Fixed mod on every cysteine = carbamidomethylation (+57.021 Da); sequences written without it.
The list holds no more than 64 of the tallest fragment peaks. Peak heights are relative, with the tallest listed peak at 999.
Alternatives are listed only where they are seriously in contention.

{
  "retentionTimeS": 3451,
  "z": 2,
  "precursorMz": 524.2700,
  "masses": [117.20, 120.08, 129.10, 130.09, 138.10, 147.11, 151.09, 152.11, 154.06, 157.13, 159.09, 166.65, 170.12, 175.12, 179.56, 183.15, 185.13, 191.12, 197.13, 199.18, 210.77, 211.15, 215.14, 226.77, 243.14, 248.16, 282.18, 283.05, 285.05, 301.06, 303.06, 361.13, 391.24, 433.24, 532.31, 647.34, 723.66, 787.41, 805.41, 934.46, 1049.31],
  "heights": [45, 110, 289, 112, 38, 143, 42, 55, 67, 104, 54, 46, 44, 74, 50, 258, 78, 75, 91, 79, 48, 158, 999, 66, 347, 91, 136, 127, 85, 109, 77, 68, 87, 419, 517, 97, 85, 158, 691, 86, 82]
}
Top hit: LEGTDVGQTK
Certainty: firm
Other possibilities: nothing close
Modifications: none
Molecular formula: C43H74N12O18
Calculated monoisotopic mass: 1046.5244 Da
Error: +1.0 ppm
Bonds covered: 7 of 9
Organism: Homo sapiens
Measured neutral mass: 1046.525 Da
Order not fixed by the main ion series: G3-T4, G7-Q8
Peak assignments: 147.11: y1; 248.16: y2; 433.24: y4; 532.31: y5; 647.34: y6; 805.41: y8; 934.46: y9; 243.14: b2; 129.10: y1-H2O; 130.09: y1-NH3; 787.41: y8-H2O; 215.14: a2

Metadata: Sampled organism(s): Homo sapiens. Method used for fragmentation: HCD.